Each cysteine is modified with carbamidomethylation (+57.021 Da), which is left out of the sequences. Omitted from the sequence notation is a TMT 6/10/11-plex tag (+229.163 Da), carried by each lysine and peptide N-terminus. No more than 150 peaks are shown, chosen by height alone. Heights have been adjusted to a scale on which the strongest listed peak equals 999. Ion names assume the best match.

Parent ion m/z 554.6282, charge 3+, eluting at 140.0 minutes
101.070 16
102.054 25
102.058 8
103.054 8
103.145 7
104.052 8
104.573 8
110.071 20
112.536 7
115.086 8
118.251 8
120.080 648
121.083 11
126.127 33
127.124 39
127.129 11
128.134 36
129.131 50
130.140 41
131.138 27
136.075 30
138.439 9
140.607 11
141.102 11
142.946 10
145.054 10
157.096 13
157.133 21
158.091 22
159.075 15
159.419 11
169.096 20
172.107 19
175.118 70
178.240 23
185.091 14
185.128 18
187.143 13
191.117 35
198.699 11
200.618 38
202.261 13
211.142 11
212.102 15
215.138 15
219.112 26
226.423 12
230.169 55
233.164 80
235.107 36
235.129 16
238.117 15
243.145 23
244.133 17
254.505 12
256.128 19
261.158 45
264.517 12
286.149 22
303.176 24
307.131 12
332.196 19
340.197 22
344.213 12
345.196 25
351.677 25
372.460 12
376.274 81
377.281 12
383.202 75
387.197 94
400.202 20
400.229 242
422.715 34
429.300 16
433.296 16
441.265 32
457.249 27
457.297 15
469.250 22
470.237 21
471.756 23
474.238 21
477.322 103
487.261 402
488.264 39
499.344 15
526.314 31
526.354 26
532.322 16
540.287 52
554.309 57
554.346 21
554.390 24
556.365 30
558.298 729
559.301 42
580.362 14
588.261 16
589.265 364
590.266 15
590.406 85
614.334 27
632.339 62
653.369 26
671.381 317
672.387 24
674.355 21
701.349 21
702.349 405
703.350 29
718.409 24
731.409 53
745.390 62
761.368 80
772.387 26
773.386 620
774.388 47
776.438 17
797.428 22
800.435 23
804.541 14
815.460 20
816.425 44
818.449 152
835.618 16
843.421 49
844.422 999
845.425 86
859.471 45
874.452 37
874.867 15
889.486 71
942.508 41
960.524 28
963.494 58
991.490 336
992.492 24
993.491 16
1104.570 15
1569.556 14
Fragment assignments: 844.422: b6 | 558.298: y6 | 120.080: imm F | 773.386: b5 | 702.349: b4 | 487.261: y5 | 589.265: b3 | 991.490: b7 | 671.381: y7 | 400.229: y4 | 818.449: y8 | 845.425: b6 13C | 233.164: internal FL-CO | 383.202: y4-NH3 | 889.486: y9 | 175.118: y1 | 745.390: a5 | 963.494: a7 | 230.169: cleaved tag | 540.287: y6-H2O | 129.131: reporter | 774.388: b5 13C | 261.158: internal FL | 816.425: a6 | 559.301: y6 13C | 130.140: reporter | 942.508: y10-H2O | 488.264: y5 13C | 127.124: reporter | 200.618: y4²⁺ | 128.134: reporter | 191.117: internal AF-CO | 126.127: reporter | 703.350: b4 13C | 960.524: y10 | 131.138: reporter | 219.112: internal AF | 653.369: y7-H2O | 102.054: imm E | 345.196: b1 | 992.492: b7 13C | 303.176: y3 | 672.387: y7 13C | 800.435: y8-H2O | 471.756: y10-H2O²⁺ | 158.091: y1-NH3 | 286.149: y3-NH3 | 469.250: y5-H2O | 674.355: a4 | 474.238: b2 | 470.237: y5-NH3 | 157.133: internal LA-CO | 169.096: internal PA | 332.196: internal AFL | 256.128: internal ASP | 185.128: internal LA | 244.133: y5²⁺ | 235.129: y5-H2O²⁺ | 993.491: b7 13C2 | 238.117: internal ASP-H2O | 159.075: internal AS | 590.266: b3 13C | 1104.570: b8 | 185.091: internal SP | 157.096: internal SP-CO | 127.129: reporter | 121.083: imm F 13C | 141.102: internal PA-CO
Rank 1: DEDLAAFLASPAGR
Confidence in the match: 99%
Matched intensity: 80%
Bond coverage: 12 of 13
From protein: Protein amnionless (AMN, A0ABI7X4K0)
Precursor neutral mass: 1660.863 Da
Order not fixed by the main ion series: A12-G13

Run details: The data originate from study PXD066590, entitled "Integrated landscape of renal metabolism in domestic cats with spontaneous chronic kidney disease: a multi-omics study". Sampled organism(s): Felis catus. The sample: material: kidney cortex. Protein cleavage by trypsin. Instrument: Orbitrap Fusion Lumos.